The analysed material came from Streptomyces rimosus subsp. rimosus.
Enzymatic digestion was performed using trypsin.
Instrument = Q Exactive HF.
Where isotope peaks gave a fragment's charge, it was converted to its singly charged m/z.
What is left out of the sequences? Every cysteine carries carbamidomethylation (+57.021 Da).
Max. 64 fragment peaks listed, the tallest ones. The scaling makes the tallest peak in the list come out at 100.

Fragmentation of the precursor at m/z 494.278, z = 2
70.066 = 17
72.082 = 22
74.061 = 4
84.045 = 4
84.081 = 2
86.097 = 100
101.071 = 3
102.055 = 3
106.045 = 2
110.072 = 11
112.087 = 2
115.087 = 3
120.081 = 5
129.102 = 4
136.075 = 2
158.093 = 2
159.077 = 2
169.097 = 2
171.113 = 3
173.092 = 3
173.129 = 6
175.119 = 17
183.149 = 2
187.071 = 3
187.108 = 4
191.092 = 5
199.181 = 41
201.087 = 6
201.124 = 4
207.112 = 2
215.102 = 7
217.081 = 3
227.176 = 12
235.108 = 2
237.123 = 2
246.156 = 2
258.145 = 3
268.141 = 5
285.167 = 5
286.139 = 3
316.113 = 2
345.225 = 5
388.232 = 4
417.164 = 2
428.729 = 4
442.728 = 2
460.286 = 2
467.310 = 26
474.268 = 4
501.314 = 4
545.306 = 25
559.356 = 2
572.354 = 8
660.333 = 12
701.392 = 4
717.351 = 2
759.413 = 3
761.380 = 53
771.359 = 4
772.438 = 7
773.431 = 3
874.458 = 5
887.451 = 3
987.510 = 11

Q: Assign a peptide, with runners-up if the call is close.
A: {"LLTDAEVAR": "almost certain, 99%"}

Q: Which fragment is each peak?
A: {"Imm-V": 72.082, "Imm-T": 74.061, "Imm-E-H2O": 84.045, "Imm-L/I": 86.097, "Imm-E": 102.055, "Imm-R-NH3": 112.087, "y(1)-NH3": 158.093, "int(DA-CO)": 159.077, "int(VA)": 171.113, "int(AE-CO)": 173.092, "y(1)": 175.119, "int(DA)": 187.071, "a(2)": 199.181, "int(AE)": 201.087, "int(TD)": 217.081, "b(2)": 227.176, "y(2)": 246.156, "int(DAE)": 316.113, "y(3)": 345.225, "int(TDAE)": 417.164, "y(8)-H2O++": 428.729, "y(4)": 474.268, "y(5)": 545.306, "y(6)": 660.333, "y(7)": 761.380, "y(8)": 874.458}

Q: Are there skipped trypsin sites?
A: No, none.

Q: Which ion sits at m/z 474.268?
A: m/z 474.268 is assigned as y(4), that is, the last 4 residues (EVAR), charge 1+.

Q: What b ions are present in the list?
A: b2.